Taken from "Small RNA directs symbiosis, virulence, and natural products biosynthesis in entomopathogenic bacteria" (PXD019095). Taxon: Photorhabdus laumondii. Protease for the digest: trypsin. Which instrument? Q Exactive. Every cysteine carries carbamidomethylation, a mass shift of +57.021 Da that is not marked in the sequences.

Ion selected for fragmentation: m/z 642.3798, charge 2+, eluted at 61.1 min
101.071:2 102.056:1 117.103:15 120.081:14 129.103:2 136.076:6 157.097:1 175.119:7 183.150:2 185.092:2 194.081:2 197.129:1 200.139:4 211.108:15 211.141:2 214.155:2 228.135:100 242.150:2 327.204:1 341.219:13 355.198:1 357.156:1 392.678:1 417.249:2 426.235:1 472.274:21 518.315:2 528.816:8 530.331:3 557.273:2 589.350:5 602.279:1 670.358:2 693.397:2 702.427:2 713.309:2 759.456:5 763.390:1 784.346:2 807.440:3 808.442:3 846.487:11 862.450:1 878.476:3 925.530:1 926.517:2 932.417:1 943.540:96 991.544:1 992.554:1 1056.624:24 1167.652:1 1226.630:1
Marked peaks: 175.119: y1, 518.315: y4, 589.350: y5, 702.427: y6, 759.456: y7, 846.487: y8, 943.540: y9, 472.274: y9++, 1056.624: y10, 528.816: y10++, 228.135: b2, 341.219: b3, 925.530: y9-H2O, 926.517: y9-NH3, 1167.652: y11-NH3, 211.108: b2-NH3, 992.554: b10-H2O, 200.139: a2, 157.097: PS-CO internal, 183.150: LP-CO internal, 185.092: PS internal, 211.141: LP internal, 214.155: QL-CO internal, 242.150: QL internal, 355.198: LPSG internal, 426.235: QLPS internal, 557.273: PSGLAM internal, 101.071: Imm-Q
Suggested sequence: VQLPSGLAMIVR, confident, 99%
Modifications: none | Formula: C57H102N16O15S | Theoretical neutral mass: 1282.7431 Da | Precursor error: +1.5 ppm | Bonds covered: 8 of 11 | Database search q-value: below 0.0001 | Organism: Photorhabdus laumondii | Observed mass: 1282.745 Da | Order taken from the database: V1-Q2, M9-V11